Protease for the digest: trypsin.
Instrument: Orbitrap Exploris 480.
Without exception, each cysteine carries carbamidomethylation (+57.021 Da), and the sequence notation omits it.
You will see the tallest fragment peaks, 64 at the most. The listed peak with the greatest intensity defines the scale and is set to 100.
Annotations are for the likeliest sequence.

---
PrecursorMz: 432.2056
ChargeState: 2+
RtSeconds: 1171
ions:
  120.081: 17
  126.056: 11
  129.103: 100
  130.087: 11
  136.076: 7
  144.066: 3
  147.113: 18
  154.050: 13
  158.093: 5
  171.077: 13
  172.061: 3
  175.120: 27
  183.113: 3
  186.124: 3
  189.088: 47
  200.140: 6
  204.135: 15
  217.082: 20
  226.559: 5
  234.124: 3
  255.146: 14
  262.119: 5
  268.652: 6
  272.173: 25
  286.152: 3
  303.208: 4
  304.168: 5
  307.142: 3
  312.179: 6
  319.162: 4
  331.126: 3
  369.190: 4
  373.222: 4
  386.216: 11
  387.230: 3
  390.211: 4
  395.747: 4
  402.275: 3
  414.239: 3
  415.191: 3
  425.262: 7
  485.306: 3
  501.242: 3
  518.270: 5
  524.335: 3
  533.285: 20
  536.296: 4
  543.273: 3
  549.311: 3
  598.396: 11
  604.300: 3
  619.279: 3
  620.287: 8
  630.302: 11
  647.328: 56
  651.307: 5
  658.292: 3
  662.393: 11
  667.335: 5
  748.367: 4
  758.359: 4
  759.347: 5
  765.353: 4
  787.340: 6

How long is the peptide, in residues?
7 residues long.

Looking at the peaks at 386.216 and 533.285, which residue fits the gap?
The observed gap, 147.069, agrees with the residue mass of phenylalanine (F), 147.068.

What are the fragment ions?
[(647.33, "y5"), (189.09, "a2"), (175.12, "y1"), (272.17, "y2"), (217.08, "b2"), (533.29, "y4"), (120.08, "imm. F"), (255.15, "y2-NH3"), (386.22, "y3"), (630.30, "y5-NH3"), (262.12, "int(NF)"), (759.35, "y6-NH3"), (158.09, "y1-NH3"), (758.36, "y6-H2O"), (369.19, "y3-NH3"), (234.12, "int(NF-CO)"), (331.13, "b3")]

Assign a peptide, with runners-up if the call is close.
  SENFNPR	high